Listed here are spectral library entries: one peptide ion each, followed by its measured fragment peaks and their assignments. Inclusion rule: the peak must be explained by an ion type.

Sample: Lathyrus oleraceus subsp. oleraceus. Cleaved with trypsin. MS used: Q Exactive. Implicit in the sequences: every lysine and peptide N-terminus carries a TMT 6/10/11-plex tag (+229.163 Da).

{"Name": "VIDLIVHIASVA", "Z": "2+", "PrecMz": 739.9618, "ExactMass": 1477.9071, "msms": [[110.0715, 0.80, "imm H"], [159.1128, 0.01, "SV-CO internal"], [185.1285, 0.02, "IA internal"], [187.1074, 0.02, "SV internal"], [209.1396, 0.02, "VH-CO internal"], [223.1551, 0.09, "HI-CO internal"], [230.1700, 0.11, "cleaved tag"], [237.1342, 0.04, "VH internal"], [251.1500, 0.06, "HI internal"], [254.1494, 0.02, "IAS-H2O internal"], [272.1603, 0.01, "IAS internal"], [301.2435, 0.04, "a1"], [322.1868, 0.01, "HIA internal"], [329.2383, 0.10, "b1"], [342.2022, 0.01, "IDL internal"], [350.2179, 0.02, "IVH internal"], [442.3224, 0.05, "b2"], [557.3493, 0.56, "b3"], [642.4392, 0.03, "a4"], [670.4330, 0.73, "b4"], [755.5223, 0.08, "a5"], [783.5171, 1.00, "b5"], [854.5928, 0.05, "a6"], [882.5854, 0.83, "b6"], [991.6508, 0.03, "a7"], [1019.6443, 0.23, "b7"], [1104.7334, 0.01, "a8"], [1132.7283, 0.03, "b8"], [1203.7666, 0.02, "b9"], [1272.7837, 0.03, "b10-H2O"]]}
Reliability: very high

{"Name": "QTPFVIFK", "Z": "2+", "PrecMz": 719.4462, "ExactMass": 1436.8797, "msms": [[120.0809, 0.22, "imm F"], [230.1701, 1.00, "cleaved tag"], [330.2337, 0.11, "a1"], [358.2281, 0.29, "b1"], [376.2754, 0.27, "y1"], [431.2812, 0.08, "a2"], [459.2757, 0.13, "b2"], [523.3432, 0.15, "y2"], [636.4290, 0.09, "y3"], [703.3989, 0.07, "b4"], [735.4949, 0.07, "y4"], [774.4722, 0.06, "a5"], [802.4693, 0.08, "b5"], [979.6177, 0.06, "y6"]]}
Reliability: very high